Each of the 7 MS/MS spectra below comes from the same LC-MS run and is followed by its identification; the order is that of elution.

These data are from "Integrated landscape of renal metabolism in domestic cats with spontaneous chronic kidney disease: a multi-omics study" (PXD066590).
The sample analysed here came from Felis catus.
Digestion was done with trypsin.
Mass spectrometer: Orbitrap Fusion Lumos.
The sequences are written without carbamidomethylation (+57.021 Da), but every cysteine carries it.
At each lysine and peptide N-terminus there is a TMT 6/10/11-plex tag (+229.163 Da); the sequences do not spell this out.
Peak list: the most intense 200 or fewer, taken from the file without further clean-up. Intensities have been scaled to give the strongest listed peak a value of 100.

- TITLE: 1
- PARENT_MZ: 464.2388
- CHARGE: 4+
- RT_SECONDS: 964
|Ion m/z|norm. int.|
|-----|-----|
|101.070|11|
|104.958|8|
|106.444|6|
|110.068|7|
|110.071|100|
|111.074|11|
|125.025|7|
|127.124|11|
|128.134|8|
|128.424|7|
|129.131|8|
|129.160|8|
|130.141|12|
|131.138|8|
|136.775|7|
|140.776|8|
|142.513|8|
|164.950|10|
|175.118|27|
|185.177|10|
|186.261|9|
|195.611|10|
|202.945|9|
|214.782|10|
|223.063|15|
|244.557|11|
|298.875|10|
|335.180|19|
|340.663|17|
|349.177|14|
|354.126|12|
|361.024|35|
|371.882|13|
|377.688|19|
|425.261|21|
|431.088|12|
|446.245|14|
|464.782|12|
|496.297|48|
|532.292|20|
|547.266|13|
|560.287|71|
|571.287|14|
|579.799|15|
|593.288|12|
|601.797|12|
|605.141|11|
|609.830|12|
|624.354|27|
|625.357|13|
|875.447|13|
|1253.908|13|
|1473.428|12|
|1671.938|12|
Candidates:
* DTNHGPQNHQAHLR, 0.99
Molecular formula: C74[13C]4H121N28[15N]O24
Theoretical neutral mass: 1852.9244 Da
Error: +0.9 ppm
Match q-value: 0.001
Taxon: Felis catus
Observed mass: 1852.926 Da
Peak labels:
ion	m/z
y1	175.12
y3	425.26
y4	496.30
y5	624.35
y7	875.45
y8+++	335.18
b2	446.25
b3	560.29
b4++	349.18
b5++	377.69
b8++	547.27
b4-NH3++	340.66
a3	532.29
Q immonium	101.07
H immonium	110.07
reporter	127.12
reporter	128.13
reporter	129.13
reporter	130.14
reporter	131.14
H immonium iso1	111.07
y5 iso1	625.36

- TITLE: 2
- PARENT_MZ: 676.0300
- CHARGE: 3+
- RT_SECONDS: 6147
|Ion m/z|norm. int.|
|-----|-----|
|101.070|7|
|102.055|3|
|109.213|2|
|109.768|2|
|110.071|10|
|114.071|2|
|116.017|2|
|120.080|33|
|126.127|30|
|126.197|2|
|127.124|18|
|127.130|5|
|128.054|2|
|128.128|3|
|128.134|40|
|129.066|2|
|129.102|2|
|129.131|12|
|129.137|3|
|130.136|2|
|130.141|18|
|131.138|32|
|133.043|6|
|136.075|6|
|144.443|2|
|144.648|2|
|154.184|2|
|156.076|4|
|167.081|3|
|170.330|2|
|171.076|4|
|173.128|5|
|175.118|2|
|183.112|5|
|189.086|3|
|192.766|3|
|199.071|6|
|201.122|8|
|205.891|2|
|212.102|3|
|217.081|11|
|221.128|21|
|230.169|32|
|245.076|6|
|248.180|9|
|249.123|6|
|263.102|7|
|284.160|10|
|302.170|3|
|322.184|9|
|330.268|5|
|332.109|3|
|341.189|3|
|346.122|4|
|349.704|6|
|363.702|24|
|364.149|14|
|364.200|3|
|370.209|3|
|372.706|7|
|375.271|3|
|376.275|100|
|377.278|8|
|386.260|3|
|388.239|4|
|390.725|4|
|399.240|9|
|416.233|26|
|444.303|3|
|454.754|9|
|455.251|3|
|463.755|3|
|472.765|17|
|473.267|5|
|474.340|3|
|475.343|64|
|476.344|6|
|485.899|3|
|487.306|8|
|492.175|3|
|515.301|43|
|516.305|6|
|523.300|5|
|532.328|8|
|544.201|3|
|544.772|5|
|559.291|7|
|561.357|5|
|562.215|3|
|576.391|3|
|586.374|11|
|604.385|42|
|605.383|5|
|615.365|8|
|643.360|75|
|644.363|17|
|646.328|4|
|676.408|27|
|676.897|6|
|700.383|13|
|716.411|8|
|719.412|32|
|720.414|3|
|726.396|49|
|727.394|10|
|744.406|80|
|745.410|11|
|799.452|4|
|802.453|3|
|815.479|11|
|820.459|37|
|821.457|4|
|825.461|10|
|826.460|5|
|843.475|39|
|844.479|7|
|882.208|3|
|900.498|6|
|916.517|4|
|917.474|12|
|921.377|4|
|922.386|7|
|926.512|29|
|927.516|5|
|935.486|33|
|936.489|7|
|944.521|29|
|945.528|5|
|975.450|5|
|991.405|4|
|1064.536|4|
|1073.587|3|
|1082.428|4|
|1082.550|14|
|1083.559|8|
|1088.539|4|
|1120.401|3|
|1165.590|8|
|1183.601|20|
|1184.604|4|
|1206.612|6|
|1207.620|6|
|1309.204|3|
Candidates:
* GEVQTVTFDTDEVK, 0.99
Molecular formula: C83[13C]8H146N18[15N]2O31
Theoretical neutral mass: 2025.0672 Da
Error: +0.5 ppm
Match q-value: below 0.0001
Taxon: Felis catus
Observed mass: 2025.068 Da
Peak labels:
ion	m/z
y1	376.28
y2	475.34
y3	604.39
y4	719.41
y5	820.46
y6	935.49
y7	1082.55
y8	1183.60
b2	416.23
b3	515.30
b4	643.36
b5	744.41
b6	843.48
b7	944.52
b9	1206.61
y3-H2O	586.37
y5-H2O	802.45
y6-H2O	917.47
y7-H2O	1064.54
y8-H2O	1165.59
b5-H2O	726.40
b6-H2O	825.46
b7-H2O	926.51
b8-H2O	1073.59
a2	388.24
a3	487.31
a4	615.37
a5	716.41
a6	815.48
TV-CO internal	173.13
TV-H2O internal	183.11
DT-CO internal	189.09
DT-H2O internal	199.07
TV internal	201.12
DT internal	217.08
TF-CO internal	221.13
DE internal	245.08
TF internal	249.12
FD internal	263.10
TVT-H2O internal	284.16
TVT internal	302.17
DTD internal	332.11
TDE internal	346.12
TFD internal	364.15
Q immonium	101.07
E immonium	102.06
F immonium	120.08
tag ion	230.17
reporter	126.13
reporter	127.12
reporter	127.13
reporter	128.13
reporter	128.13
reporter	129.13
reporter	129.14
reporter	130.14
reporter	130.14
reporter	131.14
y1 iso1	377.28
y2 iso1	476.34
b3 iso1	516.31
y3 iso1	605.38
b4 iso1	644.36
y4 iso1	720.41
b5-H2O iso1	727.39
b5 iso1	745.41
y5 iso1	821.46
b6-H2O iso1	826.46
b6 iso1	844.48
b7-H2O iso1	927.52
y6 iso1	936.49
b7 iso1	945.53
y7 iso1	1083.56
y8 iso1	1184.60
b9 iso1	1207.62

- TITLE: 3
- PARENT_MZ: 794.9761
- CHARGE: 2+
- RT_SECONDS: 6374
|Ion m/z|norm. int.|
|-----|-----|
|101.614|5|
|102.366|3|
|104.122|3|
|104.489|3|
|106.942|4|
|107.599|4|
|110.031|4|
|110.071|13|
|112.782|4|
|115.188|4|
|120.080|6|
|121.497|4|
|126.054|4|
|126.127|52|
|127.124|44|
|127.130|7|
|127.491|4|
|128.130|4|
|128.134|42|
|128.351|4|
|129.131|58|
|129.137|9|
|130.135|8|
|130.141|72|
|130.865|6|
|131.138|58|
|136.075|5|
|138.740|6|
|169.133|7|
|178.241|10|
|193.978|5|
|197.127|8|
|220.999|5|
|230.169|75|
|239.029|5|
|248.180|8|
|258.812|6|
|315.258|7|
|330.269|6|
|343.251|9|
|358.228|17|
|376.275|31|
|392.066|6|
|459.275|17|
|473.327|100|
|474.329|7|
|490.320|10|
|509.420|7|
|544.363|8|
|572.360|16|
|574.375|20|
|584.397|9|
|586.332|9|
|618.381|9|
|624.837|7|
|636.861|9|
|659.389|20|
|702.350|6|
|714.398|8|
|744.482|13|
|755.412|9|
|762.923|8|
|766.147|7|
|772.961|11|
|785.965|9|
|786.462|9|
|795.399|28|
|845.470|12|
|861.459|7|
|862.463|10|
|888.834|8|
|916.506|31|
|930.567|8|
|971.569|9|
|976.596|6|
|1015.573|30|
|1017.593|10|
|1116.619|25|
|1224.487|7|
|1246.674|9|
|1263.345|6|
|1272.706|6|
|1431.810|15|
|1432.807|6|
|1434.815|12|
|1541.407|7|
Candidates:
* QTLSWAVTPK, 0.99
Molecular formula: C68[13C]8H123N15[15N]2O19
Theoretical neutral mass: 1587.9390 Da
Error: -0.9 ppm
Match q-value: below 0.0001
Taxon: Felis catus
Observed mass: 1587.938 Da
Peak labels:
ion	m/z
y1	376.28
y2	473.33
y3	574.38
y5	744.48
y6	930.57
y7	1017.59
b1	358.23
b2	459.28
b3	572.36
b4	659.39
b5	845.47
b6	916.51
b7	1015.57
b8	1116.62
a3	544.36
parent-H2O++	785.97
tag ion	230.17
reporter	126.13
reporter	127.12
reporter	127.13
reporter	128.13
reporter	128.13
reporter	129.13
reporter	129.14
reporter	130.14
reporter	130.14
reporter	131.14
y2 iso1	474.33
parent-H2O++ iso1	786.46

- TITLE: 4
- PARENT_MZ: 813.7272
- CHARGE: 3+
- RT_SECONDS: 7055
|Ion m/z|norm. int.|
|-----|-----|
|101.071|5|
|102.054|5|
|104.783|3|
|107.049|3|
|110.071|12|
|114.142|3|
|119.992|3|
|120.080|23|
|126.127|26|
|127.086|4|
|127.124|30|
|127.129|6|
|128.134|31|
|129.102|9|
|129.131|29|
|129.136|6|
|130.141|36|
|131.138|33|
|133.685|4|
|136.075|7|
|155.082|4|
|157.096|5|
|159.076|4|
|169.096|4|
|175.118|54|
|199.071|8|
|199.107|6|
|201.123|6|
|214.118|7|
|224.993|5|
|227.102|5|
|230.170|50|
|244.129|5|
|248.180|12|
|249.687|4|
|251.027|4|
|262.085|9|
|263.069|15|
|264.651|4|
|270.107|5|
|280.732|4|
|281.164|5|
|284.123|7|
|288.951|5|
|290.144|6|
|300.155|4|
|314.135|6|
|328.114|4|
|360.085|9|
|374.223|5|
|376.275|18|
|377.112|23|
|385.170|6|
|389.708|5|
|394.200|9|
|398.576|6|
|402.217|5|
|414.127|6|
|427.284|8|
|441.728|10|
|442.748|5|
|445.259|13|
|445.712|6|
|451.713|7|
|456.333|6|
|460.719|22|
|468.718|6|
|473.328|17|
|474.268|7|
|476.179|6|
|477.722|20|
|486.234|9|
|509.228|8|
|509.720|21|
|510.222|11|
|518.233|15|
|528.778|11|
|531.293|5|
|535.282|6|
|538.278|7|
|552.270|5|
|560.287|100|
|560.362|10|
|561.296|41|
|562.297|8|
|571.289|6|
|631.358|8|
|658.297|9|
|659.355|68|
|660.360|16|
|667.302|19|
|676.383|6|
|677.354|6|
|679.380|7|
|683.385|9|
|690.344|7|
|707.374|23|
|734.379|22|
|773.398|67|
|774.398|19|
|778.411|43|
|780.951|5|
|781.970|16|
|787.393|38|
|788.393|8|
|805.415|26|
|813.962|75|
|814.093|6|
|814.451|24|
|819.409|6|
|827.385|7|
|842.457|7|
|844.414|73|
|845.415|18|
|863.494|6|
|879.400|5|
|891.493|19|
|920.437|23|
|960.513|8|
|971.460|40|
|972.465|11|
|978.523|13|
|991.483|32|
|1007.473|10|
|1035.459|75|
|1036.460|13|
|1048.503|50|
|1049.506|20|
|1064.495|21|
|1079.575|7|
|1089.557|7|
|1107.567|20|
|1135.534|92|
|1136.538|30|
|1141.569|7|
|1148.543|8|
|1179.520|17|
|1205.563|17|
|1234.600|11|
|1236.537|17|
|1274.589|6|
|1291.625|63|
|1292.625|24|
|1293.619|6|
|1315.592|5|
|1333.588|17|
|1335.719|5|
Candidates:
* SGADVNM[Oxidation]DIGVSGFGPESAIDR, 0.99
Molecular formula: C99[13C]4H164N27[15N]O38S
Theoretical neutral mass: 2438.1587 Da
Error: +0.5 ppm
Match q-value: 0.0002
Taxon: Felis catus
Observed mass: 2438.160 Da
Peak labels:
ion	m/z
y1	175.12
y2	290.14
y4	474.27
y6	690.34
y7	787.39
y7++	394.20
y8	844.41
y9	991.48
y10	1048.50
y11	1135.53
y12	1234.60
y13	1291.63
b2	374.22
b3	445.26
b4	560.29
b5	659.36
b6	773.40
b7	920.44
b8	1035.46
b9	1148.54
b10	1205.56
y8-NH3	827.39
y13-NH3	1274.59
b8-CH4SO	971.46
b10-CH4SO	1141.57
a5	631.36
GP-CO internal	127.09
GV-CO internal	129.10
GP internal	155.08
GV internal	157.10
SA internal	159.08
PE-CO internal	199.11
VN internal	214.12
PE internal	227.10
GVS internal	244.13
NM[Oxidation] internal	262.09
M[Oxidation]D internal	263.07
GPE internal	284.12
AID internal	300.16
PES internal	314.14
NM[Oxidation]D internal	377.11
PESA internal	385.17
DVNM[Oxidation] internal	476.18
E immonium	102.05
F immonium	120.08
tag ion	230.17
reporter	126.13
reporter	127.12
reporter	127.13
reporter	128.13
reporter	129.13
reporter	129.14
reporter	130.14
reporter	131.14
b4 iso1	561.30
b4 iso2	562.30
b5 iso1	660.36
b6 iso1	774.40
y7 iso1	788.39
y8 iso1	845.42
b8-CH4SO iso1	972.47
b8 iso1	1036.46
y10 iso1	1049.51
y11 iso1	1136.54
y13 iso1	1292.63
y13 iso2	1293.62

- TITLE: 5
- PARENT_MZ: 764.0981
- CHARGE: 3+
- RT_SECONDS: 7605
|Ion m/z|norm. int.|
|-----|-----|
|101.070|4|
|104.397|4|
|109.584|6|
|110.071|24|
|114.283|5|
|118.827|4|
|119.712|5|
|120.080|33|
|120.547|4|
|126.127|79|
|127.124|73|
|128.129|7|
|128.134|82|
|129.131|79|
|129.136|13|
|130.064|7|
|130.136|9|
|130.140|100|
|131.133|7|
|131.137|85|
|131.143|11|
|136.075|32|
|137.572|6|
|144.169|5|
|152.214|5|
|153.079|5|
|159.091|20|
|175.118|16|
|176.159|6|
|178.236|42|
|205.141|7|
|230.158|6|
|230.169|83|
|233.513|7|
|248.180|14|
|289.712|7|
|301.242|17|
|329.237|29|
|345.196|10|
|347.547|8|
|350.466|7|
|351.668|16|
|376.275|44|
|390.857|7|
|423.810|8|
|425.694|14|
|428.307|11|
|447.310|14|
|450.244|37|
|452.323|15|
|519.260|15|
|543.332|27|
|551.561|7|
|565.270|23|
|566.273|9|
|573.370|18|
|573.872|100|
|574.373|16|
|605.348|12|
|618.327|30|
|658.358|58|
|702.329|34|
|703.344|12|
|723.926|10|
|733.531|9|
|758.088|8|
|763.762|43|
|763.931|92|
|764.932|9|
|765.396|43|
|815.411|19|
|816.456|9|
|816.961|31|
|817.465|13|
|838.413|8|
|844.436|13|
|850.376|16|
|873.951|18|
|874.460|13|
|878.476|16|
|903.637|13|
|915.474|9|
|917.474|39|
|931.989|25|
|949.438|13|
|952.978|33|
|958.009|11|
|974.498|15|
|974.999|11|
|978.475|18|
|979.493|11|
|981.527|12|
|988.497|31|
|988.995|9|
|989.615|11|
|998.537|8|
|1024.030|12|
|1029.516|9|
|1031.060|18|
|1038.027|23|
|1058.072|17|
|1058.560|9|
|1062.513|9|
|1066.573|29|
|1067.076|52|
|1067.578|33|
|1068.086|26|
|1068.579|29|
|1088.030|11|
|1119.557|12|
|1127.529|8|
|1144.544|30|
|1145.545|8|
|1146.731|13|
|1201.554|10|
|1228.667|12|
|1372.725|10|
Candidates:
* VVDDWANDGWGLKK, 0.99
Molecular formula: C97[13C]12H167N22[15N]3O28
Theoretical neutral mass: 2289.2726 Da
Error: -0.1 ppm
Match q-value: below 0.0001
Taxon: Felis catus
Observed mass: 2289.272 Da
Peak labels:
ion	m/z
y1	376.28
y2	733.53
y3++	423.81
y4	903.64
y4++	452.32
y6	1146.73
y6++	573.87
y9++	723.93
y10++	816.96
y12++	931.99
y13++	981.53
b1	329.24
b2	428.31
b3	543.33
b4	658.36
b5	844.44
b6	915.47
b7	1029.52
b8	1144.54
b9	1201.55
b13++	958.01
b8-NH3	1127.53
a1	301.24
parent-H2O+++	758.09
W immonium	159.09
tag ion	230.17
reporter	126.13
reporter	127.12
reporter	128.13
reporter	128.13
reporter	129.13
reporter	129.14
reporter	130.14
reporter	130.14
reporter	131.13
reporter	131.14
reporter	131.14
y6++ iso1	574.37
y10++ iso1	817.47
b8 iso1	1145.55

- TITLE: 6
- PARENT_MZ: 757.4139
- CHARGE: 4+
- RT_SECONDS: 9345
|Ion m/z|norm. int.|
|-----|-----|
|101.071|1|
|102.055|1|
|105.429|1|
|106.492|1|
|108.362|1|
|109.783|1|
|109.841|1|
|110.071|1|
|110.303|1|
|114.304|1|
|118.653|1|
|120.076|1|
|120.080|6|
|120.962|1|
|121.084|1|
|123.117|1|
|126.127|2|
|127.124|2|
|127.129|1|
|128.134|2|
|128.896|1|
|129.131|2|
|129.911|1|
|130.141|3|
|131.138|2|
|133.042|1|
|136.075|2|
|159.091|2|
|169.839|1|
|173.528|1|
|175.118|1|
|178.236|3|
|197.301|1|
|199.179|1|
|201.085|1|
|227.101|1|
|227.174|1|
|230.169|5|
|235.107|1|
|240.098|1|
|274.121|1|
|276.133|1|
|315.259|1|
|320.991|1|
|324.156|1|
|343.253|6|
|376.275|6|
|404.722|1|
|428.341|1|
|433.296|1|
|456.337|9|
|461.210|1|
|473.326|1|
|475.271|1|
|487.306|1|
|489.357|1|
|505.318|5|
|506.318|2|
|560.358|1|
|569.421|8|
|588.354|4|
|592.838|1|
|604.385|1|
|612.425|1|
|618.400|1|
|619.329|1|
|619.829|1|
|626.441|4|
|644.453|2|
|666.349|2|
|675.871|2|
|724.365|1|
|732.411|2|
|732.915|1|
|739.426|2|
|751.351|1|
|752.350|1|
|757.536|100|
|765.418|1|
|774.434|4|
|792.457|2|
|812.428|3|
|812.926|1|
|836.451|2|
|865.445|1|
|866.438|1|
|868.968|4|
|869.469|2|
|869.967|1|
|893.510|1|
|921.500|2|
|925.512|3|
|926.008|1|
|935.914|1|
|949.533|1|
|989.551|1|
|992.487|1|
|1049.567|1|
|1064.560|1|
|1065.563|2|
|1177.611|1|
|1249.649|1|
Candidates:
* SGTIWFQQILCLIYFEEHRK, 0.99
Molecular formula: C136[13C]8H218N32[15N]2O35S
Theoretical neutral mass: 3025.6254 Da
Error: +0.4 ppm
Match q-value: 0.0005
Taxon: Felis catus
Observed mass: 3025.626 Da
Peak labels:
ion	m/z
y1	376.28
y7++	619.33
y8++	675.87
y9++	732.41
y10++	812.43
y11++	868.97
y12++	925.51
y13++	989.55
b3	475.27
b4	588.35
b5	774.43
b6	921.50
b7	1049.57
b8	1177.61
a4	560.36
a6	893.51
Q immonium	101.07
E immonium	102.06
H immonium	110.07
F immonium	120.08
C(cam) immonium	133.04
Y immonium	136.08
W immonium	159.09
tag ion	230.17
reporter	126.13
reporter	127.12
reporter	127.13
reporter	128.13
reporter	129.13
reporter	130.14
reporter	131.14
F immonium iso1	121.08
y7++ iso1	619.83
y9++ iso1	732.92
y10++ iso1	812.93
y11++ iso1	869.47
y11++ iso2	869.97
y12++ iso1	926.01

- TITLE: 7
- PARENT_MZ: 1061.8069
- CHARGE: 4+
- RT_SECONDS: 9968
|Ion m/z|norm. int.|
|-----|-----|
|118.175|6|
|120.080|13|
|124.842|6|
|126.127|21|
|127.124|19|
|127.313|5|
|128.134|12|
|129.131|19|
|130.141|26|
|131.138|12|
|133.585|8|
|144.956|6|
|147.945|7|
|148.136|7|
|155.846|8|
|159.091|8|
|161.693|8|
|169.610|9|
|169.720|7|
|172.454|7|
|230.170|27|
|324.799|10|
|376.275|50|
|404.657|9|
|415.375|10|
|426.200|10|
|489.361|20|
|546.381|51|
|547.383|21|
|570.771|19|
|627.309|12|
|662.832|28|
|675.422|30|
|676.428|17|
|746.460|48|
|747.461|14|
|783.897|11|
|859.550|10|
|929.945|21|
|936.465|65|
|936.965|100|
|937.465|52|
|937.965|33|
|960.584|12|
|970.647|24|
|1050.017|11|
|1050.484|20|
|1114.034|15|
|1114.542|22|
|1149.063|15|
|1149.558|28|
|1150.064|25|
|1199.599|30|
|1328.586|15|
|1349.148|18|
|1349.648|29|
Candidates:
* EMLMNSDMFWKPQEAVQGDVGSFVVTLAEGLK, 0.90
Molecular formula: C182[13C]12H306N41[15N]3O55S3
Theoretical neutral mass: 4243.1976 Da
Error: +0.2 ppm
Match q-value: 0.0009
Taxon: Felis catus
Observed mass: 4243.198 Da
Peak labels:
ion	m/z
y1	376.28
y2	489.36
y3	546.38
y4	675.42
y5	746.46
y6	859.55
y7	960.58
b7	1050.48
b9	1328.59
b11++	936.47
b15++	1149.06
PQEA internal	426.20
F immonium	120.08
W immonium	159.09
tag ion	230.17
reporter	126.13
reporter	127.12
reporter	128.13
reporter	129.13
reporter	130.14
reporter	131.14
y3 iso1	547.38
y4 iso1	676.43
y5 iso1	747.46
b11++ iso1	936.97
b11++ iso2	937.47
b11++ iso3	937.97
b15++ iso1	1149.56
b15++ iso2	1150.06